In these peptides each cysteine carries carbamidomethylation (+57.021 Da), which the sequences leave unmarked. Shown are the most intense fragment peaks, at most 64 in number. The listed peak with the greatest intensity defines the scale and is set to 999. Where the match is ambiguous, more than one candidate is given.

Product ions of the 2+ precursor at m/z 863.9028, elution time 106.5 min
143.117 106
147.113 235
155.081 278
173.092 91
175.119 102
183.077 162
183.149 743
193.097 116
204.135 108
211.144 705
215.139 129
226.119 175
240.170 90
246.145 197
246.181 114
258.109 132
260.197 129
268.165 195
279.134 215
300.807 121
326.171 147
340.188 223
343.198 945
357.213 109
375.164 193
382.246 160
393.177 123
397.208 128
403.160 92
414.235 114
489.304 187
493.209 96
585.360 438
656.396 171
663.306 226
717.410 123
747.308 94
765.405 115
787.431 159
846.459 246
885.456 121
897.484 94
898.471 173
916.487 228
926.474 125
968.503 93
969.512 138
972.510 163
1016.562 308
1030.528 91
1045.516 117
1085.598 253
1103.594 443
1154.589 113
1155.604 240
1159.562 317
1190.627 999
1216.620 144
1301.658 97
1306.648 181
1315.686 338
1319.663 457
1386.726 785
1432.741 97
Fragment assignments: [(147.113, "y1+"), (246.181, "y2+"), (585.360, "y5+"), (656.396, "y6+"), (787.431, "y7+"), (916.487, "y8+"), (1045.516, "y9+"), (1159.562, "y10+"), (1306.648, "y11+"), (258.109, "b3+"), (357.213, "y3-H2O+"), (898.471, "y8-H2O+"), (183.077, "b2-H2O+"), (403.160, "b4-H2O+"), (173.092, "a2+")]
Potential peptides:
- EAGYFNEEMAPIEVK 99%
Elemental formula: C77H115N17O26S
Precursor mass error: -0.5 ppm
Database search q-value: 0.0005
Protein: 3-ketoacyl-CoA thiolase, mitochondrial (Acaa2, P13437)
Protein positions: 195-209
Taxon: Rattus norvegicus
Order taken from the database: E1-G3, P11-E13

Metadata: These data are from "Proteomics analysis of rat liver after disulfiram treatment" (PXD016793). Sampled organism(s): Rattus norvegicus. Sample details: strain: Sprague-Dawley; material: liver; treatment: disulfiram; dose: 100 mg/kg body weight; medium: standard diet; time: 12 weeks. Peptides were produced with trypsin as the protease. Run on Q Exactive, fragmented with HCD.